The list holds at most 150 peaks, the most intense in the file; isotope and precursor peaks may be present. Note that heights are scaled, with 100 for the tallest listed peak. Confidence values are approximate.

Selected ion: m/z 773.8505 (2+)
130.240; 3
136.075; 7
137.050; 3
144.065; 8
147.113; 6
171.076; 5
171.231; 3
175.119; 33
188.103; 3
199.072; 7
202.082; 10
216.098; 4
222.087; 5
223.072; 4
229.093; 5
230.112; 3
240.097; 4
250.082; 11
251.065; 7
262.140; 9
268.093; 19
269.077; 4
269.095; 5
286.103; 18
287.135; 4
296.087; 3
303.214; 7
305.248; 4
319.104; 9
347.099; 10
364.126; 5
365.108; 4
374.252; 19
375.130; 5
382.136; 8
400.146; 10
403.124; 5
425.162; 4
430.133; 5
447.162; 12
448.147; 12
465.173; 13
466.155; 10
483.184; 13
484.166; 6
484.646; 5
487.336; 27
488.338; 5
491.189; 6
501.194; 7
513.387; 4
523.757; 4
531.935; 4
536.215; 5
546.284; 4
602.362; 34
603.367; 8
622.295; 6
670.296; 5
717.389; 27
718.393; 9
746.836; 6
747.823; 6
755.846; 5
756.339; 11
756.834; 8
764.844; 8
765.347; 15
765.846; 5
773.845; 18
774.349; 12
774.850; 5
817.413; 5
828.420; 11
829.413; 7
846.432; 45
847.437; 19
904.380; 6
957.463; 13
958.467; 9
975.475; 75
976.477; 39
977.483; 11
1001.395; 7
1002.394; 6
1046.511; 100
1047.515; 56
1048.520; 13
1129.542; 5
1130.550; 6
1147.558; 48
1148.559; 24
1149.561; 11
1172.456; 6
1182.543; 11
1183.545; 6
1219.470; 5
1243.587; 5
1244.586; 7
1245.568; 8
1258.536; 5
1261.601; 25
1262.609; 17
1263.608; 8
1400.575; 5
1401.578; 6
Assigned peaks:
y1 +R 175.119
y2 +K 303.214
y3 +A 374.252
y4 +I 487.336
y5 +D 602.362
y6 +D 717.389
y7 +E 846.432
y8 +E 975.475
y9 +A 1046.511
y9^2 523.757
y10 +T 1147.558
y11 +N 1261.601
b2 +(+42.01)-EN 286.103
b3 +N 400.146
b4 +T 501.194
y7-H2O 828.420
y7-NH3 829.413
y8-H2O 957.463
y10-H2O 1129.542
y11-H2O 1243.587
y11-NH3 1244.586
y11-H2O^2 622.295
b2-H2O 268.093
b2-NH3 269.077
b3-H2O 382.136
b4-H2O 483.184
b4-NH3 484.166
a1 144.065
p-H2O^2 764.844
p-NH3^2 765.347
internal NT-CO 188.103
internal NT 216.098
internal NN 229.093
internal NTA 287.135
b2-H2O+i 269.095
y4+i 488.338
y5+i 603.367
y6+i 718.393
p-NH3^2+i 765.846
y7+i 847.437
y8-H2O+i 958.467
y8+i 976.477
y8+2i 977.483
y9+i 1047.515
y9+2i 1048.520
y10-H2O+i 1130.550
y10+i 1148.559
y10+2i 1149.561
y11+i 1262.609
y11+2i 1263.608
Possible peptides:
* (+42.01)-ENNTAEEDDIAKR, probability 85%
Modified residues: acetylation on the N-terminus
Error: -2.7 ppm
Protein's organism: Flavobacterium johnsoniae
Measured neutral mass: 1545.686 Da

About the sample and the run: Derived from Flavobacterium johnsoniae UW101. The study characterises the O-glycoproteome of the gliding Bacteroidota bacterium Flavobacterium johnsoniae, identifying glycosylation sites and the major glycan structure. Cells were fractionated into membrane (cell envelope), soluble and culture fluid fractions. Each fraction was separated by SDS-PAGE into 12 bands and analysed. Conditions of this sample: strain: UW101; extract: SDS-PAGE gel bands, trypsin digest. Protein cleavage by trypsin. Mass spectrometer: Orbitrap Fusion Lumos.